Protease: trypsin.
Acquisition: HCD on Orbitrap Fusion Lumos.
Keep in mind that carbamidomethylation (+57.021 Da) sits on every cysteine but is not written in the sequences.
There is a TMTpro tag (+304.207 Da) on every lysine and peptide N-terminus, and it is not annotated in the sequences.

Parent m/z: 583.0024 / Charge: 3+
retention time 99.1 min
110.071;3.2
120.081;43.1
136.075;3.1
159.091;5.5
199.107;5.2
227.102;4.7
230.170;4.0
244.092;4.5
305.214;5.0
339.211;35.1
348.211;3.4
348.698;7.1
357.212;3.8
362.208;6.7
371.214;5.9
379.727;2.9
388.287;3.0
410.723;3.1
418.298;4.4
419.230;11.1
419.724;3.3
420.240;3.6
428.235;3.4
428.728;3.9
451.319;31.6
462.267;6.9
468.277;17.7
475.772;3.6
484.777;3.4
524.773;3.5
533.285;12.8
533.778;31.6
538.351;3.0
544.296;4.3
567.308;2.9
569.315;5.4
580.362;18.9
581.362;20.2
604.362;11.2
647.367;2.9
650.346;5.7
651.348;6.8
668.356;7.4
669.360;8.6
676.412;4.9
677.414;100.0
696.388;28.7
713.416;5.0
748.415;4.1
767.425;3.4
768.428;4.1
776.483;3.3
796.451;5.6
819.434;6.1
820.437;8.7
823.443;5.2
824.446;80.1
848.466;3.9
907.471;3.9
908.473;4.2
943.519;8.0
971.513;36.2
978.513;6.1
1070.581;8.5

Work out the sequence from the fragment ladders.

With a charge of 3+, the precursor at m/z 583.0024 amounts to 1745.985 Da as a neutral molecule.

y ions read from the C-terminal end; the starting point is water plus a proton (19.018):
y1 451.319: +432.301 = K(+304.21)
y2 580.362: +129.043 = E
y3 677.414: +97.052 = P
y4 776.483: +99.069 = V
Between the last y ion and the whole peptide (MH+): 970.51 = an unread stretch

Starting from a proton (1.007), the b series reads from the N-terminus:
b1 468.277: +467.270 = Y with the terminal +304.21
b2 581.362: +113.085 = L/I
b3 696.388: +115.026 = D
b4 824.446: +128.058 = Q
b5 971.513: +147.067 = F
b6 1070.581: +99.068 = V
Whole peptide (MH+, less water) minus the last b ion: 658.40 = an unread stretch

YLDQFVPEK is the matched peptide, and its calculated mass is 1745.985 Da. The masses do not tell L from I, so that choice is not read from the ladders.

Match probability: 99%
Fragment matches: {"y3": 677.414, "b4": 824.446, "F immonium": 120.081, "b5": 971.513, "y3++": 339.211, "y1": 451.319, "b3": 696.388, "b2": 581.362, "y2": 580.362, "b1": 468.277, "b6": 1070.581, "a5": 943.519, "a4": 796.451, "internal PE-CO": 199.107, "cleaved tag": 305.214, "internal PE": 227.102, "internal DQ": 244.092, "y4": 776.483, "Y immonium": 136.075}